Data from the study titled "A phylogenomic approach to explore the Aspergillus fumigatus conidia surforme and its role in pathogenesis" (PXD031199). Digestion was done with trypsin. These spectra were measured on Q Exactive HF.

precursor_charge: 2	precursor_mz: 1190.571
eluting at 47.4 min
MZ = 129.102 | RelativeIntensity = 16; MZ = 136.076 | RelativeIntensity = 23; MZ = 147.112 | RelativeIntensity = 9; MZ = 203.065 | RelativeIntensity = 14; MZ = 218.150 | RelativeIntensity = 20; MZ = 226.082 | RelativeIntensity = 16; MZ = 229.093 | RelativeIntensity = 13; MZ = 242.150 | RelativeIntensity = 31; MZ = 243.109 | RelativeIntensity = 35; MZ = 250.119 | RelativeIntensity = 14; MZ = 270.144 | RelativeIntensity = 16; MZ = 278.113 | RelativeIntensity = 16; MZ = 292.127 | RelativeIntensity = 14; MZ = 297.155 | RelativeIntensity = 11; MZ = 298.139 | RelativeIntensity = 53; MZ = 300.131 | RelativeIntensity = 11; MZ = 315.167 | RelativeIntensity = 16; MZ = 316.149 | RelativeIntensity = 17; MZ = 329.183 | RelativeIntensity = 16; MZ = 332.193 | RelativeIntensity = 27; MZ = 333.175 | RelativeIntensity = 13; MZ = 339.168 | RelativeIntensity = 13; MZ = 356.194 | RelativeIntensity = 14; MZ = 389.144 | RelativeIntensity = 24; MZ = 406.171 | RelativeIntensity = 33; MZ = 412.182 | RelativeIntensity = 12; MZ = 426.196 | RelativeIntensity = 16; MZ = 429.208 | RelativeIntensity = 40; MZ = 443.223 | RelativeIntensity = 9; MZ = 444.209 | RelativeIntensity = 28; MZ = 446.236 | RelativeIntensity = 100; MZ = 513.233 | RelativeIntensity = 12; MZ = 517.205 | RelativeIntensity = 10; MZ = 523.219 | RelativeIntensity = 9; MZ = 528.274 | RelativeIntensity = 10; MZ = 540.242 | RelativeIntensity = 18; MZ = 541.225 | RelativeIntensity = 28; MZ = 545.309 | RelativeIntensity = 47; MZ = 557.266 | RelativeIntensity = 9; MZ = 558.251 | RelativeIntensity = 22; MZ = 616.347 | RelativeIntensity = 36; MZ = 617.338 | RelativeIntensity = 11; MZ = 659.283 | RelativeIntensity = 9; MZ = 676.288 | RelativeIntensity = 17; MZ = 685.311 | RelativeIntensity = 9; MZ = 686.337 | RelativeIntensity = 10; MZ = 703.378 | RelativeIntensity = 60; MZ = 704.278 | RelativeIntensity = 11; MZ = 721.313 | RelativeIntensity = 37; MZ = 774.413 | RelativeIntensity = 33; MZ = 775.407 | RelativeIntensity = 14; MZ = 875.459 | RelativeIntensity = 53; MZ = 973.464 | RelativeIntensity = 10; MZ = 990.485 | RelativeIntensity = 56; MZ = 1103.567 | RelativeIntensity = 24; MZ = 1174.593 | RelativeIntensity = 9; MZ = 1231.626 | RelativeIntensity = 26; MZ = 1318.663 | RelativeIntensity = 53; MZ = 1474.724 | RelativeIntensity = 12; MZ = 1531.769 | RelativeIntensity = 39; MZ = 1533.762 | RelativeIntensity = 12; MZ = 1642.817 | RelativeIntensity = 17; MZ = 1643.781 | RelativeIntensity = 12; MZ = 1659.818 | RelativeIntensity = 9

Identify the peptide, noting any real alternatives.
DSLQNYQGGVSGAIDTASAVNNAK (0.99)

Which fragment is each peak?
- 129.102: y1-H2O
- 136.076: immonium Y
- 147.112: y1
- 203.065: b2
- 218.150: y2
- 229.093: int(NN)
- 242.150: int(LQ)
- 243.109: int(QN)
- 250.119: int(NY-CO)
- 278.113: int(NY)
- 292.127: int(YQ)
- 298.139: b3-H2O
- 300.131: int(NNA)
- 315.167: y3-NH3
- 316.149: b3
- 329.183: int(SLQ)
- 332.193: y3
- 356.194: int(LQN)
- 406.171: int(QNY)
- 426.196: b4-H2O
- 429.208: y4-NH3
- 443.223: int(SLQN)
- 444.209: b4
- 446.236: y4
- 528.274: y5-NH3
- 540.242: b5-H2O
- 541.225: b5-NH3
- 545.309: y5
- 558.251: b5
- 616.347: y6
- 686.337: y7-NH3
- 703.378: y7
- 721.313: b6
- 774.413: y8
- 875.459: y9
- 973.464: y10-NH3
- 990.485: y10
- 1103.567: y11
- 1174.593: y12
- 1231.626: y13
- 1318.663: y14
- 1531.769: y17
- 1642.817: y18-NH3
- 1659.818: y18

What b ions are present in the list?
b2, b3, b4, b5 and b6.

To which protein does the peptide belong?
Hydrophobic surface binding protein A (NFIA_004090, A1DK14, Neosartorya fischeri), residues 42 to 65.

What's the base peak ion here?
m/z 446.236 is identified as y4, representing the last 4 residues (NNAK), charge 1+.

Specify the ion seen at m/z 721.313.
That's b6 at m/z 721.313, in other words the first 6 residues (DSLQNY), charge 1+.